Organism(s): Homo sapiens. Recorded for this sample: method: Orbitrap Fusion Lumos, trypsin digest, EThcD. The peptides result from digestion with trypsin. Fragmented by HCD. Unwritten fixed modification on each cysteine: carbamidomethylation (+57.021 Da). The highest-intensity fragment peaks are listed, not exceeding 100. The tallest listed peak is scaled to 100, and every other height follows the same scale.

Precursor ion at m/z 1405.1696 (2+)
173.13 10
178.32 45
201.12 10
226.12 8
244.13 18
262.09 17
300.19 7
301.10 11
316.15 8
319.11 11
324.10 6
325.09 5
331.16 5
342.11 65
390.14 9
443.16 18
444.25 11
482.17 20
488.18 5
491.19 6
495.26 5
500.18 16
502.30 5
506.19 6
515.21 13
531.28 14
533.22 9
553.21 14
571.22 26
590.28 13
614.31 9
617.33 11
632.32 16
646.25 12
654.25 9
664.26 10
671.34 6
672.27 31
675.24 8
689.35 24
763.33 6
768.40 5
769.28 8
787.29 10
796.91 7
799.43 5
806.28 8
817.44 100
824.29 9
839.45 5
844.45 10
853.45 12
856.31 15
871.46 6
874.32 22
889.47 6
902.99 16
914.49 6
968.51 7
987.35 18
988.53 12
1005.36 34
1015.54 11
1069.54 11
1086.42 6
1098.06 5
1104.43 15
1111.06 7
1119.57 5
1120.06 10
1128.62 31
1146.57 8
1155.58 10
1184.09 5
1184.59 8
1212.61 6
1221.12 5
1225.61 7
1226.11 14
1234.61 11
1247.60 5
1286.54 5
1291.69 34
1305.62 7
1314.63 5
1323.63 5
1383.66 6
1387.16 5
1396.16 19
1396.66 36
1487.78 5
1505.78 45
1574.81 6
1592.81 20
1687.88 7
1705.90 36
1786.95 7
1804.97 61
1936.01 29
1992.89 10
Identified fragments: {"y2": 342.11, "y3": 443.16, "y4": 500.18, "y5": 571.22, "y6": 672.27, "y7": 787.29, "y8": 874.32, "y9": 1005.36, "y10": 1104.43, "y18": 1992.89, "y23++": 1247.60, "b2": 201.12, "b3": 316.15, "b4": 444.25, "b5": 531.28, "b6": 632.32, "b7": 689.35, "b8": 817.44, "b9": 914.49, "b10": 1015.54, "b11": 1128.62, "b12": 1291.69, "b14": 1505.78, "b15": 1592.81, "b15++": 796.91, "b16": 1705.90, "b16++": 853.45, "b17": 1804.97, "b17++": 902.99, "b18": 1936.01, "b18++": 968.51, "b20++": 1069.54, "b21++": 1120.06, "b22++": 1155.58, "b23++": 1184.09, "b24++": 1234.61, "b25++": 1314.63, "y2-H2O": 324.10, "y4-H2O": 482.17, "y5-H2O": 553.21, "y6-H2O": 654.25, "y7-H2O": 769.28, "y8-H2O": 856.31, "y9-H2O": 987.35, "y10-H2O": 1086.42, "y12-H2O": 1286.54, "b6-H2O": 614.31, "b7-H2O": 671.34, "b8-H2O": 799.43, "b14-H2O": 1487.78, "b15-H2O": 1574.81, "b16-H2O": 1687.88, "b16-H2O++": 844.45, "b17-H2O": 1786.95, "b21-H2O++": 1111.06, "b22-H2O++": 1146.57, "b24-H2O++": 1225.61, "b24-NH3++": 1226.11, "b25-H2O++": 1305.62, "a2": 173.13, "precursor-H2O++": 1396.16, "precursor-NH3++": 1396.66, "internal-DK": 244.13, "internal-TC": 262.09, "internal-VSL": 300.19, "internal-GTC-H2O": 301.10, "internal-GTC": 319.11, "internal-DKS": 331.16, "internal-AGTC": 390.14, "internal-PTLYN(+0.98)": 590.28, "b23++ isotope": 1184.59}
Hits:
1) TVDKSTGKPTLYN(+0.98)VSLVMSDTAGTCY | 98%
PTMs: deamidation on N13; Calculated mass: 2808.3198 Da; Explained intensity: 83%; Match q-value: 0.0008; Protein: Immunoglobulin mu heavy chain (P0DOX6); Protein positions: 551-576; Organism: Homo sapiens; Measured neutral mass: 2808.325 Da; Order taken from the database: T1-V2, N13-V14